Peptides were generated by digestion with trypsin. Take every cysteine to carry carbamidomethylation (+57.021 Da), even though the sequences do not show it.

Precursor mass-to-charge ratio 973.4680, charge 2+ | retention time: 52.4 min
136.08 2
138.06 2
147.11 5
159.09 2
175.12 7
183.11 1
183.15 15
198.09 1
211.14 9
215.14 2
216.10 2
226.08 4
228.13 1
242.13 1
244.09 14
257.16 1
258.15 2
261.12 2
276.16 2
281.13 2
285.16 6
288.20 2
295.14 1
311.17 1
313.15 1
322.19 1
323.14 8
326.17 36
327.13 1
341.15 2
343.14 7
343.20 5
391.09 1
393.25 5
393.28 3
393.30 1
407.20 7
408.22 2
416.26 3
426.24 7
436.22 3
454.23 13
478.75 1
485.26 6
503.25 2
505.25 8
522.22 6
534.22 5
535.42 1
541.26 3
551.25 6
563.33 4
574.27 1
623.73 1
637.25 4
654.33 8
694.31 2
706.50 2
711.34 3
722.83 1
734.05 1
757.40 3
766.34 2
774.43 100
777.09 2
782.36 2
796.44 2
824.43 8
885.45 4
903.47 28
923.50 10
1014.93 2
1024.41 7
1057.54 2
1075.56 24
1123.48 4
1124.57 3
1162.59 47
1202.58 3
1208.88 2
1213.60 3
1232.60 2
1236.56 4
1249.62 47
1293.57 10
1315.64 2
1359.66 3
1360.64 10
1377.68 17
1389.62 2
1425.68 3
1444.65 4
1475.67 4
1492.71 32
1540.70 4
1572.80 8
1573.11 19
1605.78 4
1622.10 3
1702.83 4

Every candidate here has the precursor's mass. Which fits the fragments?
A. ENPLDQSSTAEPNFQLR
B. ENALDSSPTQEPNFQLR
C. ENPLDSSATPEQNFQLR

Answer: A

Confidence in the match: high, 99%
Peak assignments: 175.12 (y1), 183.15 (internal PL-CO), 211.14 (internal PL), 216.10 (a2), 226.08 (b2-H2O), 244.09 (b2), 288.20 (y2), 313.15 (a3), 323.14 (b3-H2O), 326.17 (internal PLD), 341.15 (b3), 416.26 (y3), 426.24 (a4), 436.22 (b4-H2O), 454.23 (b4), 478.75 (y8-H2O²⁺), 541.26 (internal PLDQS), 551.25 (b5-H2O), 563.33 (y4), 757.40 (y6-NH3), 766.34 (b7-H2O), 774.43 (y6), 885.45 (y7-H2O), 903.47 (y7), 1057.54 (y9-H2O), 1075.56 (y9), 1162.59 (y10), 1232.60 (y11-NH3), 1249.62 (y11), 1359.66 (y12-H2O), 1360.64 (y12-NH3), 1377.68 (y12), 1475.67 (y13-NH3), 1492.71 (y13), 1605.78 (y14), 1702.83 (y15)